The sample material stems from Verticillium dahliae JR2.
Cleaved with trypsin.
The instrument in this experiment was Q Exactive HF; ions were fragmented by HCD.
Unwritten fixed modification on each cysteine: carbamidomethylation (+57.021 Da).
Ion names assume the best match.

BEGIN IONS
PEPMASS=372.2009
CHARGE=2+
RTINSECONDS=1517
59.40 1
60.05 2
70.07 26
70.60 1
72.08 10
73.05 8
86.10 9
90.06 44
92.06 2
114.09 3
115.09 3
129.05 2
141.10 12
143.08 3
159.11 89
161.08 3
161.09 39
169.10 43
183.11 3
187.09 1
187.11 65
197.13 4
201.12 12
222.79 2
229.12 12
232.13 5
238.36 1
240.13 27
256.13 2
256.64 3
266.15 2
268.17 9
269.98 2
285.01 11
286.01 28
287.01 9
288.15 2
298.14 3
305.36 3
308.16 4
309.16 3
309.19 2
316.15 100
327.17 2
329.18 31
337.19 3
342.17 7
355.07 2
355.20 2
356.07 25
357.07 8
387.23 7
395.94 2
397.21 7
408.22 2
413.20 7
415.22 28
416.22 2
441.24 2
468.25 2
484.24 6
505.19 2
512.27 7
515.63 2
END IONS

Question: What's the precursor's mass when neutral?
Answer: (m/z − 1.00728) × 2 = 742.387 Da.

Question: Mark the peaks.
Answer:
y1	90.06
y2	161.09
y3	232.13
y4	329.18
b2	187.11
b3	316.15
b4	415.22
b5	512.27
y2-H2O	143.08
b2-H2O	169.10
b3-H2O	298.14
b4-H2O	397.21
a1	60.05
a2	159.11
a3	288.15
a4	387.23
internal VP	197.13
internal VE-CO	201.12
internal VE	229.12
internal PAA	240.13
internal VPA	268.17
imm P	70.07
imm V	72.08

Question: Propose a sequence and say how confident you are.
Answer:
#1 SVEVPAAA, 99%